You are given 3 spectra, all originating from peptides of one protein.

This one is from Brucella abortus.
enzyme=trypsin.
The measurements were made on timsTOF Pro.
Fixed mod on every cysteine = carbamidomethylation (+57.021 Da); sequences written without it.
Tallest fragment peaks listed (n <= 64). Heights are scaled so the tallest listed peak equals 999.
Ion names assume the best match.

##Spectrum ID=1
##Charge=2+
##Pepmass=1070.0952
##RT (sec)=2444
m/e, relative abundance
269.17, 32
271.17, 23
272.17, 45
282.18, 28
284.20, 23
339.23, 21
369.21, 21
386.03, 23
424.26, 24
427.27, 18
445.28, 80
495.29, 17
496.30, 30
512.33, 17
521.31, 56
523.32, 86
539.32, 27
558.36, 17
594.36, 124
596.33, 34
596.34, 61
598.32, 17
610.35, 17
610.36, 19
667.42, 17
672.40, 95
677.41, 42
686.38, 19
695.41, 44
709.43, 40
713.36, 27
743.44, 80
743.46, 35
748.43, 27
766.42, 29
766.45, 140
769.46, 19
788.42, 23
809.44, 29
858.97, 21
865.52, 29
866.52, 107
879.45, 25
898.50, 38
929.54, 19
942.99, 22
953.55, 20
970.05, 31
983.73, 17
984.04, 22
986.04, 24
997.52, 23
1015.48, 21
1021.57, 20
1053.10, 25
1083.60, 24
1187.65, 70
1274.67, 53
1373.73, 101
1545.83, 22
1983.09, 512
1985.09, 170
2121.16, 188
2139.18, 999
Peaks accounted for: 2139.18 -> p, 1983.09 -> y21, 766.45 -> b9, 594.36 -> b7, 1373.73 -> y14, 672.40 -> y6, 523.32 -> b6, 445.28 -> y4, 743.44 -> y7, 1187.65 -> y12, 1274.67 -> y13, 695.41 -> b8, 677.41 -> b8-18, 865.52 -> b10, 748.43 -> b9-18, 539.32 -> int. PGLVAT, 424.26 -> b5, 1083.60 -> y11-17, 284.20 -> int. LVA, 1545.83 -> y16, 1021.57 -> b12-18, 929.54 -> y9, 667.42 -> a8, 558.36 -> y5
Possible sequences:
#1 GVPGLVATAVSSNGSVANINAIK | very strong

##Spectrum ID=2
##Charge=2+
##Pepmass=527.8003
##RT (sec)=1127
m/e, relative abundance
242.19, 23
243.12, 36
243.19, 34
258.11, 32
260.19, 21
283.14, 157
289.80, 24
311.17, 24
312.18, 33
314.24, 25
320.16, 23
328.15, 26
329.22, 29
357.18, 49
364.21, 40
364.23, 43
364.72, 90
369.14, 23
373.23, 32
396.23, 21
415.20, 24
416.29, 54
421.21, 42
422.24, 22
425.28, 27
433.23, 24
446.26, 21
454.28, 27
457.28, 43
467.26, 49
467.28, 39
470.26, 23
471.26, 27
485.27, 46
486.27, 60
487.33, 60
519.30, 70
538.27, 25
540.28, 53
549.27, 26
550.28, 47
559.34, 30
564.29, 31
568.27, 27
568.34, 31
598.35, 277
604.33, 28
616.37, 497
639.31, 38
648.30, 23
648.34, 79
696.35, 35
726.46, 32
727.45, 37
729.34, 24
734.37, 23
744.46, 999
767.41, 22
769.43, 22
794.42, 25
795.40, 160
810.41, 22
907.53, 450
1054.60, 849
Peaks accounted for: 744.46 -> y7, 1054.60 -> p, 616.37 -> y6, 907.53 -> y8, 598.35 -> y6-18, 795.40 -> b7, 283.14 -> a2, 519.30 -> p-17^2+, 487.33 -> y5, 416.29 -> y4, 540.28 -> a4, 357.18 -> int. EAGV, 421.21 -> int. YKE, 639.31 -> b5, 727.45 -> y7-17, 726.46 -> y7-18, 258.11 -> int. EAG, 568.27 -> b4, 320.16 -> b5^2+, 767.41 -> a7
Possible sequences:
#1 FYKEAGVLK | very strong

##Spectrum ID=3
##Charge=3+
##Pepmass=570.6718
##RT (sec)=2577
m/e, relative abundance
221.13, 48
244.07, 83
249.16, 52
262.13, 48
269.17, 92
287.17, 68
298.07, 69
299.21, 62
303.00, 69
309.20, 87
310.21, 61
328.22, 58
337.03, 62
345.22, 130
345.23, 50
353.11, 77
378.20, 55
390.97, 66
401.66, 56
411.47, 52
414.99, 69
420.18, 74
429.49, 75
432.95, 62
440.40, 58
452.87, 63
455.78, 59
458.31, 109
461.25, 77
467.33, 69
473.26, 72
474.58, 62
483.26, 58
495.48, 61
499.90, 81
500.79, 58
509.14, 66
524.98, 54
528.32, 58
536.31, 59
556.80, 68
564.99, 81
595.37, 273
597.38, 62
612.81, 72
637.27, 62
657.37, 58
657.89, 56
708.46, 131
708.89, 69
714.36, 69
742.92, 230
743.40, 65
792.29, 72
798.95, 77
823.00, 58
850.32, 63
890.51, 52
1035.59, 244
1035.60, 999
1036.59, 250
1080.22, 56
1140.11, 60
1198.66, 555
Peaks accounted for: 1198.66 -> y10, 595.37 -> y5, 1036.59 -> y9 M+1, 1035.59 -> y9, 708.46 -> y6, 345.22 -> y3, 458.31 -> y4, 564.99 -> p-17^3+, 798.95 -> y14^2+, 378.20 -> int. TLY
Possible sequences:
#1 LLATLYPETIHIVAR | very strong

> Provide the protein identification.
31 kDa immunogenic protein (bcsP31, P0A3T3).

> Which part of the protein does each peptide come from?
GVPGLVATAVSSNGSVANINAIK (63-85), LLATLYPETIHIVAR (120-134), FYKEAGVLK (321-329).

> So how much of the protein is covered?
47 of its 329 residues (14%).